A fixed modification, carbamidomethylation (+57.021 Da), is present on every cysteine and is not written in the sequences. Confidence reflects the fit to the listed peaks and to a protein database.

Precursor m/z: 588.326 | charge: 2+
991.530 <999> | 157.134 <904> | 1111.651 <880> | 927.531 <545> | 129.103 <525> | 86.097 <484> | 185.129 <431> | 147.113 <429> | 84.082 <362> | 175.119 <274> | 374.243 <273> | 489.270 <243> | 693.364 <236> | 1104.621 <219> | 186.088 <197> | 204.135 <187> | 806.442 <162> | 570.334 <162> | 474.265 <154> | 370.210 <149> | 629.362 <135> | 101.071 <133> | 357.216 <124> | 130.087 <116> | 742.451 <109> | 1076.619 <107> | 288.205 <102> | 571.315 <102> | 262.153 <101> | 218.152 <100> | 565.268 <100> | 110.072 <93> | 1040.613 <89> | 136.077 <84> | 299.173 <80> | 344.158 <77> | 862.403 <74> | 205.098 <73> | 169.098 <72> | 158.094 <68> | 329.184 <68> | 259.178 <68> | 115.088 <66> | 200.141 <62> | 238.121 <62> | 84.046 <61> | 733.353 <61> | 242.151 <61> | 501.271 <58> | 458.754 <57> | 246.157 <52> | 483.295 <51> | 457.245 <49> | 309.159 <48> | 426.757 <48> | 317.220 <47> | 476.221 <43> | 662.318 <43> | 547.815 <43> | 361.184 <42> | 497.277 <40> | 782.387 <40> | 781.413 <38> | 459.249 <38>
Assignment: ALGQIKEM(+15.99)AAK
Certainty: 99%
Elemental formula: C50H90N14O16S | Explained intensity: 64% | Order taken from the database: E7-A9
Peak assignments:
- y9, 991.53
- a2, 157.13
- y9-CH4SO, 927.53
- y1-H2O, 129.10
- immonium L/I, 86.10
- b2, 185.13
- y1, 147.11
- immonium K-NH3, 84.08
- y6, 693.36
- y10, 1104.62
- int GQ, 186.09
- y7, 806.44
- b4, 370.21
- y6-CH4SO, 629.36
- immonium Q, 101.07
- y1-NH3, 130.09
- y7-CH4SO, 742.45
- y2, 218.15
- y5, 565.27
- y10-CH4SO, 1040.61
- int LGQ, 299.17
- int GQ-CO, 158.09
- y2-H2O, 200.14
- immonium E-H2O, 84.05
- b3, 242.15
- y5-CH4SO, 501.27
- y8-H2O^2+, 458.75
- b5, 483.30
- int KEM(+15.99)A, 476.22
- y8-NH3^2+, 459.25

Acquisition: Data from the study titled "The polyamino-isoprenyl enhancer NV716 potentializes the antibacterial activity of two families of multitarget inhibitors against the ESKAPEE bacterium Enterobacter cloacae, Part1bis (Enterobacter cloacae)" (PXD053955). Organism(s): Enterobacter cloacae. Experimental condition: strain: ATCC 23355; material: cell lysate; extract: streptavidin enrichment of click-labelled proteins. Digest: trypsin. The measurements were made on Q Exactive Plus. Fragment peaks have been charge-reduced to 1+ wherever their charge could be determined.